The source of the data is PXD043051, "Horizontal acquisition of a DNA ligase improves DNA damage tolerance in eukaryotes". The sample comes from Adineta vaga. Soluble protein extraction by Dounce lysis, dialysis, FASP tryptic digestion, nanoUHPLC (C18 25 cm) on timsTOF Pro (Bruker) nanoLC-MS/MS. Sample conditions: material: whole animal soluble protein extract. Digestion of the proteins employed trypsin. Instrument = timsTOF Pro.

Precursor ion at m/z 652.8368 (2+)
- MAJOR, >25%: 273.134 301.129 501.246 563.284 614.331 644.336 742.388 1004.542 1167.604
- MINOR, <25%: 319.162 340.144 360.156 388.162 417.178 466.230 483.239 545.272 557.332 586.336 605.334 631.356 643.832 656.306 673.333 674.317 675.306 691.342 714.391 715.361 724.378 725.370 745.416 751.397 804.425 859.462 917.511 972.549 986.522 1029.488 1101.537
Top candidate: HYSLIQPFDGK
How sure: 0.99
Precursor error: +2.3 ppm | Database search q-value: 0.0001
Fragment matches: 273.134 a2, 301.129 b2, 319.162 y3, 360.156 internal-PFD, 388.162 b3, 417.178 internal-PFDG, 466.230 y4, 483.239 b4-H2O, 501.246 b4, 545.272 y5-H2O, 563.284 y5, 586.336 a5, 614.331 b5, 643.832 precursor-H2O^2, 644.336 precursor-H2O^2 isotope, 673.333 y6-H2O, 674.317 y6-NH3, 691.342 y6, 714.391 a6, 724.378 b6-H2O, 742.388 b6, 804.425 y7, 917.511 y8, 1004.542 y9, 1101.537 b9, 1167.604 y10